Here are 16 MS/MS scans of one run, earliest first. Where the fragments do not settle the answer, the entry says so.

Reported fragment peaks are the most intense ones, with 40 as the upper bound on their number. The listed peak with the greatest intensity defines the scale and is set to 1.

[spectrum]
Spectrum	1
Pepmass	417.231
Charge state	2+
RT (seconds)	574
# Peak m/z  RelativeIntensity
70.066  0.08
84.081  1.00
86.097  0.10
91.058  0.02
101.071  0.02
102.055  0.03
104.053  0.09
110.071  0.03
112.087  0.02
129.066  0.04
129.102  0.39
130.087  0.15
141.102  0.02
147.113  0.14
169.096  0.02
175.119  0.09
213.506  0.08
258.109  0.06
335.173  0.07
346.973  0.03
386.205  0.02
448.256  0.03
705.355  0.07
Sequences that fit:
- KGAEIGMK | 90%
Source protein: DUF2059 domain-containing protein (SAMN04488557_4141, A0A1I7NWS0)
Fragment annotation: [(147.113, "y1"), (335.173, "y3"), (448.256, "y4"), (705.355, "y7"), (386.205, "b4"), (129.102, "y1-H2O"), (130.087, "y1-NH3"), (169.096, "b2-NH3"), (258.109, "GAE internal"), (84.081, "immonium K-NH3"), (86.097, "immonium L/I"), (102.055, "immonium E"), (104.053, "immonium M")]

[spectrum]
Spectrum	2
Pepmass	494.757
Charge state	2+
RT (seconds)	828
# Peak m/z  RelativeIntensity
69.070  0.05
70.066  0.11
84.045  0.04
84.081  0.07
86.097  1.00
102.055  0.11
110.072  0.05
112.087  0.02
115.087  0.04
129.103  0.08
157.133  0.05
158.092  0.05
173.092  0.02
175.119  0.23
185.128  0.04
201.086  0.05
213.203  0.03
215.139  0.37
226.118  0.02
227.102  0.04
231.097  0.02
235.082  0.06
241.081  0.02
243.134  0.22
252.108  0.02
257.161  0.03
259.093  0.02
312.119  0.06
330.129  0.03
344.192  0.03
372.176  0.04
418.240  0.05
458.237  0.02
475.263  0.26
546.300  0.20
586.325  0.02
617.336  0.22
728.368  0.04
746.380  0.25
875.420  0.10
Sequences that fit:
- IEETNLNR | 70%
Fragment annotation: [(175.119, "y1"), (617.336, "y5"), (746.380, "y6"), (875.420, "y7"), (243.134, "b2"), (372.176, "b3"), (158.092, "y1-NH3"), (728.368, "y6-H2O"), (215.139, "a2"), (231.097, "ET internal"), (241.081, "EE-H2O internal"), (259.093, "EE internal"), (84.045, "immonium E-H2O"), (86.097, "immonium L/I"), (102.055, "immonium E"), (112.087, "immonium R-NH3")]

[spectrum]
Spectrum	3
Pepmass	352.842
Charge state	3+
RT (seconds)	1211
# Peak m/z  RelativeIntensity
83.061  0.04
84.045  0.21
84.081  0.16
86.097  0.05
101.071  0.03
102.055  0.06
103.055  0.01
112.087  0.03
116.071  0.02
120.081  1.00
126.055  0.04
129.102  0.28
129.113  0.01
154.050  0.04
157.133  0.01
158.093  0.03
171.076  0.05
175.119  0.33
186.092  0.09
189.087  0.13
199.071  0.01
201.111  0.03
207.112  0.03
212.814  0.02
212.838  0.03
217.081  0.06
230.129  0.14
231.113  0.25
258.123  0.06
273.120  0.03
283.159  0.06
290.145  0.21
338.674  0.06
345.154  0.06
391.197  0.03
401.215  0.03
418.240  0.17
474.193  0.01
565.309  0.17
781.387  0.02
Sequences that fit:
- QFAEYKDR | 75%
Fragment annotation: [(175.119, "y1"), (290.145, "y2"), (418.240, "y3"), (781.387, "y6"), (391.197, "y6++"), (158.093, "y1-NH3"), (273.120, "y2-NH3"), (401.215, "y3-NH3"), (201.111, "y3-NH3++"), (258.123, "b2-H2O"), (101.071, "a1"), (84.045, "immonium E-H2O"), (84.081, "immonium K-NH3"), (102.055, "immonium E"), (112.087, "immonium R-NH3"), (120.081, "immonium F"), (129.113, "immonium R")]

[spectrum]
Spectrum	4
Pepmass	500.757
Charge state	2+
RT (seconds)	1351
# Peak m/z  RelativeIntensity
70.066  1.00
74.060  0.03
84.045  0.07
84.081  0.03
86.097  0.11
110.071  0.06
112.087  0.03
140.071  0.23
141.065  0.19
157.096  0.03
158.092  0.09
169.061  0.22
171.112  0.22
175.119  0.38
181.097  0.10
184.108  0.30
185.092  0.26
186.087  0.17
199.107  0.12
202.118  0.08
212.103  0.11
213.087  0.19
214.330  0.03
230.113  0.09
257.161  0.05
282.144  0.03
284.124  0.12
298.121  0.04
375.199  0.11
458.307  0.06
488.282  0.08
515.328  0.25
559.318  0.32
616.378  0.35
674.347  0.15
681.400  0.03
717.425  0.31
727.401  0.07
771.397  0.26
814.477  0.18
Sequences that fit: unassigned

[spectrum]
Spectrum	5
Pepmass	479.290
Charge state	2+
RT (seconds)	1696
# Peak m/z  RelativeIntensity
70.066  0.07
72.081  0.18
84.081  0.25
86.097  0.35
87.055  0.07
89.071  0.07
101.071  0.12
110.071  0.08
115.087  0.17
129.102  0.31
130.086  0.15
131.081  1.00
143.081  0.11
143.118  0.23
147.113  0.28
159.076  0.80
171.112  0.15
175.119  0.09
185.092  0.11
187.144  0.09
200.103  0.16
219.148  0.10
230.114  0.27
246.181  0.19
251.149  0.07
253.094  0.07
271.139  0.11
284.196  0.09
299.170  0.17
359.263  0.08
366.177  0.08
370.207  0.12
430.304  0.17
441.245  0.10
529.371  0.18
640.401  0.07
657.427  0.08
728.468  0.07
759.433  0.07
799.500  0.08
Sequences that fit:
- KGDQVAVLK | 90%
Source protein: serine-type D-Ala-D-Ala carboxypeptidase (SAMN04488557_3971, A0A1I7NWI3)
Fragment annotation: [(147.113, "y1"), (359.263, "y3"), (430.304, "y4"), (529.371, "y5"), (657.427, "y6"), (129.102, "y1-H2O"), (130.086, "y1-NH3"), (640.401, "y6-NH3"), (284.196, "AVL internal"), (299.170, "QVA internal"), (72.081, "immonium V"), (84.081, "immonium K-NH3"), (86.097, "immonium L/I"), (101.071, "immonium Q")]

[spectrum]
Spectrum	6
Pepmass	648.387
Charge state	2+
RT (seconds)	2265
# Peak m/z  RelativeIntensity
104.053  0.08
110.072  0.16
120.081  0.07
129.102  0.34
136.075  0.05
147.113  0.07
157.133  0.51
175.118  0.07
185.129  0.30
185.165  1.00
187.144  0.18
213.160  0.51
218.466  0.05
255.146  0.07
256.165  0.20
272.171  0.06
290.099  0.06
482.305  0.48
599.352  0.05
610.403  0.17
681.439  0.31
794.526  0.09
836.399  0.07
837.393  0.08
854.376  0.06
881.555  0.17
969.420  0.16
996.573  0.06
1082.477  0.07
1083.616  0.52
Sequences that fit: no reliable match

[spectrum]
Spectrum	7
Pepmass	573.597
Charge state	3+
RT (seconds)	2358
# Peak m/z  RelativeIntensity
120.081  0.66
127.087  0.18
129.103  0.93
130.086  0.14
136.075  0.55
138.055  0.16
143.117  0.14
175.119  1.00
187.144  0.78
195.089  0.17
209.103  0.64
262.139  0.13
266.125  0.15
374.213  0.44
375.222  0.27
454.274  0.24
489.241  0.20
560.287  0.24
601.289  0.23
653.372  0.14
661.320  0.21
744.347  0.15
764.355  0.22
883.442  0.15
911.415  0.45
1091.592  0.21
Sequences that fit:
- TLDRDYFM[Oxidation]TADQAR | 99%
Fragment annotation: [(175.119, "y1"), (374.213, "y3"), (489.241, "y4"), (560.287, "y5"), (661.320, "y6"), (601.289, "b5"), (764.355, "b6"), (911.415, "b7"), (187.144, "a2"), (120.081, "immonium F"), (136.075, "immonium Y")]

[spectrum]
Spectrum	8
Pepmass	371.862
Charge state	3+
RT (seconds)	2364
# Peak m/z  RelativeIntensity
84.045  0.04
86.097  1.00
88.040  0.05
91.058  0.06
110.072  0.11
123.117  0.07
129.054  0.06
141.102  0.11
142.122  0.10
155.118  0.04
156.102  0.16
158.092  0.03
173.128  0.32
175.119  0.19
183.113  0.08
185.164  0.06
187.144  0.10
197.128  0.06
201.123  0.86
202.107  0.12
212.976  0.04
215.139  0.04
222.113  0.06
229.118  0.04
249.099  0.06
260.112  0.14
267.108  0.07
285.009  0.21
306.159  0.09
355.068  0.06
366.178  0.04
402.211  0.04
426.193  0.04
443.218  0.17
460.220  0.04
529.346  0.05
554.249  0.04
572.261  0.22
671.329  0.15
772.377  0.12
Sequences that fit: no reliable match

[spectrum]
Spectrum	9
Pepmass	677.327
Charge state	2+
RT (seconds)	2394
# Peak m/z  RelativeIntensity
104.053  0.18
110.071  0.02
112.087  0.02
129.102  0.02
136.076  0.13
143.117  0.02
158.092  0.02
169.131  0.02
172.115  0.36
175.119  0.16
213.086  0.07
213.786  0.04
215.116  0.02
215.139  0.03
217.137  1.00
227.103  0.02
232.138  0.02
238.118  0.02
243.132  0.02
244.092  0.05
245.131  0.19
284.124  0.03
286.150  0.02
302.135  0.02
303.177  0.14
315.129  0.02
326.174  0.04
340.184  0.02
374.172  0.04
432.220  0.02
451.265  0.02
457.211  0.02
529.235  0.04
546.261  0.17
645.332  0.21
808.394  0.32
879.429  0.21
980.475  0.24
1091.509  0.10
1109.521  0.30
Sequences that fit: unknown

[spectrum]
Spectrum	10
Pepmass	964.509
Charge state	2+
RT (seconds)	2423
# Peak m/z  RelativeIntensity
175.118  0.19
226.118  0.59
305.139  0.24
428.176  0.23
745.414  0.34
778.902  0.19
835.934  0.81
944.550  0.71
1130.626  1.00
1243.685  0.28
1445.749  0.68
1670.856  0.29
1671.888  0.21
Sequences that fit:
- GVTPQSDIADAKTGEVIAR | 90%
Fragment annotation: [(175.118, "y1"), (745.414, "y7"), (944.550, "y9"), (1243.685, "y12"), (1445.749, "y14"), (1670.856, "y16"), (835.934, "y16++"), (778.902, "y15-NH3++"), (226.118, "PQ internal"), (428.176, "PQSD internal")]

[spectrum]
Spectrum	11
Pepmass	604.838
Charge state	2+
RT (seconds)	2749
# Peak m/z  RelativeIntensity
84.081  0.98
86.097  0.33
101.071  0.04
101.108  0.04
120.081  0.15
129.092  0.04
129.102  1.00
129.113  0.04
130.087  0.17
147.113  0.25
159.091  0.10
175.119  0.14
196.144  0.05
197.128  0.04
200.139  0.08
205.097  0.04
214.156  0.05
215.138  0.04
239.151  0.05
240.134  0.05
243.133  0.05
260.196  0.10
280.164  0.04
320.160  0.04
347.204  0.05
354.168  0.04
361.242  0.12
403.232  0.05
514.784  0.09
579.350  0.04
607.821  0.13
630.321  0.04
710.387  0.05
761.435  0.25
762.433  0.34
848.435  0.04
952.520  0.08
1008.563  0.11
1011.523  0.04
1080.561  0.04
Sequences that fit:
- KQELMFATLK | 99%
Fragment annotation: [(147.113, "y1"), (260.196, "y2"), (361.242, "y3"), (579.350, "y5"), (710.387, "y6"), (952.520, "y8"), (1080.561, "y9"), (630.321, "b5"), (848.435, "b7"), (129.102, "y1-H2O"), (130.087, "y1-NH3"), (403.232, "y7-H2O++"), (239.151, "b2-H2O"), (240.134, "b2-NH3"), (101.108, "a1"), (320.160, "FAT internal"), (84.081, "immonium K-NH3"), (86.097, "immonium L/I"), (101.071, "immonium Q"), (120.081, "immonium F")]

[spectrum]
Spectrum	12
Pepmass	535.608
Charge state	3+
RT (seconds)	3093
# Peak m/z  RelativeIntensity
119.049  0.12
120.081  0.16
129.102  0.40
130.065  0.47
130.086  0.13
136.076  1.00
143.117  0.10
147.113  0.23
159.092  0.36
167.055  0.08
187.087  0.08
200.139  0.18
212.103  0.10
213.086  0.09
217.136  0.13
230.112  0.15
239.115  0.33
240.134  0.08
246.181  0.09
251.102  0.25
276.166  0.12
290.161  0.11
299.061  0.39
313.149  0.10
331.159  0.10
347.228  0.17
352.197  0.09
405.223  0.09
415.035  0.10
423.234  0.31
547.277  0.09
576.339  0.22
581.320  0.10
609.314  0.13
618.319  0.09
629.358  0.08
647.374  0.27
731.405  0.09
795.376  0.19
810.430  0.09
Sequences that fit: no reliable match

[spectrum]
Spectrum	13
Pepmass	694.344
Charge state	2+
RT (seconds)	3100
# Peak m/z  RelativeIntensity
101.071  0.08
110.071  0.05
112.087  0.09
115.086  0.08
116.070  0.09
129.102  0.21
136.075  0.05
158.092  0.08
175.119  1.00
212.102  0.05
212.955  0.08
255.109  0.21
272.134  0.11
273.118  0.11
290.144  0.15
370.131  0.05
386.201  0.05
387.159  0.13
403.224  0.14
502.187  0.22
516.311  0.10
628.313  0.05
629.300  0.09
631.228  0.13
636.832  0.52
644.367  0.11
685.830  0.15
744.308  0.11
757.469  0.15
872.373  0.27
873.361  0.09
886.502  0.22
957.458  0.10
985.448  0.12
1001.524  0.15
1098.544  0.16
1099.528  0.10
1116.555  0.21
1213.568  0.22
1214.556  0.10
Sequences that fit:
- DRDDELQILDR | 99%
Fragment annotation: [(175.119, "y1"), (290.144, "y2"), (403.224, "y3"), (516.311, "y4"), (644.367, "y5"), (757.469, "y6"), (886.502, "y7"), (1001.524, "y8"), (1116.555, "y9"), (636.832, "y10++"), (272.134, "b2"), (387.159, "b3"), (502.187, "b4"), (631.228, "b5"), (744.308, "b6"), (872.373, "b7"), (985.448, "b8"), (1098.544, "b9"), (1213.568, "b10"), (158.092, "y1-NH3"), (273.118, "y2-NH3"), (386.201, "y3-NH3"), (1099.528, "y9-NH3"), (628.313, "y10-NH3++"), (255.109, "b2-NH3"), (370.131, "b3-NH3"), (957.458, "a8"), (685.830, "precursor-NH3++"), (101.071, "immonium Q"), (112.087, "immonium R-NH3")]

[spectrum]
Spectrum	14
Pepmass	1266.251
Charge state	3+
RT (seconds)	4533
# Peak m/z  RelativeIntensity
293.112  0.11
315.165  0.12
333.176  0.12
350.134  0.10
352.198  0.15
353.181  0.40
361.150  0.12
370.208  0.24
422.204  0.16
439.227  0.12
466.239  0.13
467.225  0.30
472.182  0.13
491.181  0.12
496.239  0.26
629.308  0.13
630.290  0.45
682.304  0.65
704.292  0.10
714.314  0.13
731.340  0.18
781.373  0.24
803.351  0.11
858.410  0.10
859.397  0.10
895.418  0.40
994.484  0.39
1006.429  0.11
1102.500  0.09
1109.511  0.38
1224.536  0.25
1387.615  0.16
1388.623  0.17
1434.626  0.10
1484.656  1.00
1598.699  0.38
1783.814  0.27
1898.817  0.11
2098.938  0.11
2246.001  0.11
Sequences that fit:
- NLQNYTQM[Oxidation]GGSLEVFSLDGKNPYDDVNVGEYEKG | 90%
Fragment annotation: [(333.176, "y3"), (496.239, "y4"), (682.304, "y6"), (781.373, "y7"), (895.418, "y8"), (994.484, "y9"), (1109.511, "y10"), (1224.536, "y11"), (1387.615, "y12"), (1484.656, "y13"), (1598.699, "y14"), (1783.814, "y16"), (2098.938, "y19"), (315.165, "y3-H2O"), (1434.626, "b13-H2O"), (293.112, "EY internal"), (350.134, "GEY internal"), (370.208, "VNVG internal"), (491.181, "PYDD internal"), (704.292, "PYDDVN internal"), (1388.623, "y12 iso1")]

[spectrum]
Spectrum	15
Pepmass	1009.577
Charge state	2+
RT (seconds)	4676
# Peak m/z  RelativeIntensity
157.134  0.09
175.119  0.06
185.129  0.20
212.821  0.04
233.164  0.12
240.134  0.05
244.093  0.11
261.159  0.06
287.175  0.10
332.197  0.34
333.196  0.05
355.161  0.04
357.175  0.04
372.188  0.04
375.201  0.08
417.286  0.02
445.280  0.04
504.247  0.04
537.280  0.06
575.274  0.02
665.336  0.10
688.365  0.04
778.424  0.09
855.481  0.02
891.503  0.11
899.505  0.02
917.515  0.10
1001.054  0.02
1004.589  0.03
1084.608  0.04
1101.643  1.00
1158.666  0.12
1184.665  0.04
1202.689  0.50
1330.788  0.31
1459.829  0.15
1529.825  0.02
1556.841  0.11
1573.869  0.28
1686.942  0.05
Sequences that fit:
- AIFINEKTPILIQGFTGR | 99%
Fragment annotation: [(175.119, "y1"), (537.280, "y5"), (665.336, "y6"), (778.424, "y7"), (891.503, "y8"), (1004.589, "y9"), (1101.643, "y10"), (1202.689, "y11"), (1330.788, "y12"), (1459.829, "y13"), (1573.869, "y14"), (1686.942, "y15"), (185.129, "b2"), (332.197, "b3"), (445.280, "b4"), (688.365, "b6"), (917.515, "b8"), (1084.608, "y10-NH3"), (1556.841, "y14-NH3"), (899.505, "b8-H2O"), (157.134, "a2"), (417.286, "a4"), (1001.054, "precursor-NH3++"), (233.164, "IF-CO internal"), (244.093, "NE internal"), (261.159, "IF internal"), (357.175, "INE internal"), (372.188, "NEK internal"), (375.201, "FIN internal"), (504.247, "FINE internal")]

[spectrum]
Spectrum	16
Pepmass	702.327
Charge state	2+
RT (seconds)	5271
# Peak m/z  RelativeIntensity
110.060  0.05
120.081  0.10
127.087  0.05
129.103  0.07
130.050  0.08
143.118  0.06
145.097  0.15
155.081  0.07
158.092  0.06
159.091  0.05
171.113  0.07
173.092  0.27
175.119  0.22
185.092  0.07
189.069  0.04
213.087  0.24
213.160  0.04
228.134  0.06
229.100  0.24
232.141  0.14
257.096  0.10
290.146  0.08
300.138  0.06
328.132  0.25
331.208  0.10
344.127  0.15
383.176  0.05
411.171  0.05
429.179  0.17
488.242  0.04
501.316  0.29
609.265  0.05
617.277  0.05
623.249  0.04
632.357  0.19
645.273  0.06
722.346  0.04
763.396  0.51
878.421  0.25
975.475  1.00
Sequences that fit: no reliable match

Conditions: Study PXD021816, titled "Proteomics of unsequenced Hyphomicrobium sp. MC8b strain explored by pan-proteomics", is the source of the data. Species: Hyphomicrobium sp. MC8b. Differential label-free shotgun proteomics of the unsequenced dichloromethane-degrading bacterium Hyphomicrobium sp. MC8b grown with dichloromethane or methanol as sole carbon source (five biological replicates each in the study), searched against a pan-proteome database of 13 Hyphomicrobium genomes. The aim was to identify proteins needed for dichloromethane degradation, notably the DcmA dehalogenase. Sample conditions: strain: MC8b; material: cells; medium: mineral minimal medium; time: exponential phase; genome: PRJEB40967. The proteins were cleaved with trypsin. For these measurements the instrument was Q Exactive HF.